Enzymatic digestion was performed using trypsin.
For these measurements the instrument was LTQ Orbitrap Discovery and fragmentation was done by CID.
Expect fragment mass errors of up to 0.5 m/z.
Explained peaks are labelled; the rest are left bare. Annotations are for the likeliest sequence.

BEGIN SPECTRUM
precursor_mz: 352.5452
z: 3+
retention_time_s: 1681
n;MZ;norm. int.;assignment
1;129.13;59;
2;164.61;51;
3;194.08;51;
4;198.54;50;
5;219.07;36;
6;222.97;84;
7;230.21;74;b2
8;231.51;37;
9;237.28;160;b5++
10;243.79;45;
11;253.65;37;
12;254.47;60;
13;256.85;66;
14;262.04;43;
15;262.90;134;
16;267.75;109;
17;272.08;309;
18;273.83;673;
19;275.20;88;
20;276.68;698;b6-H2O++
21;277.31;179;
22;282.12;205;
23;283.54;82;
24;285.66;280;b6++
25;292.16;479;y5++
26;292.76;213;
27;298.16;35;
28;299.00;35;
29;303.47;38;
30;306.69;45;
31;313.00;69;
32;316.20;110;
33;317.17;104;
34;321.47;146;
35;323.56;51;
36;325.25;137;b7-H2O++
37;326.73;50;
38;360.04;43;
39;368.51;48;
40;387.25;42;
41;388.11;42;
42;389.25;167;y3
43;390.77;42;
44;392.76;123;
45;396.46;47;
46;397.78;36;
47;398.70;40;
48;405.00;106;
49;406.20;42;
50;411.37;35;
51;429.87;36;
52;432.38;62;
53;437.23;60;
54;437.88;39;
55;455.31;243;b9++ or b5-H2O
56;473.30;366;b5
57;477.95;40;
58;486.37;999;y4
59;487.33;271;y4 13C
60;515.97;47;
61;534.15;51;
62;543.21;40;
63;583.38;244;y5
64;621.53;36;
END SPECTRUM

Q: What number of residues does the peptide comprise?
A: A total of 10 residues.

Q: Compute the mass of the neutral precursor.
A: Using (m/z − 1.00728) × 3, the mass is 1054.614 Da.

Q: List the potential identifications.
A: TKVGSPPLEK
Posterior probability: 99%

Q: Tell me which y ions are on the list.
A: y3, y4 and y5.

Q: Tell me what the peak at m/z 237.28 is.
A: m/z 237.28 is labelled b5++, which refers to the first 5 residues (TKVGS), charge 2+.

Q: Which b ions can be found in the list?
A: b2, b5 and b6.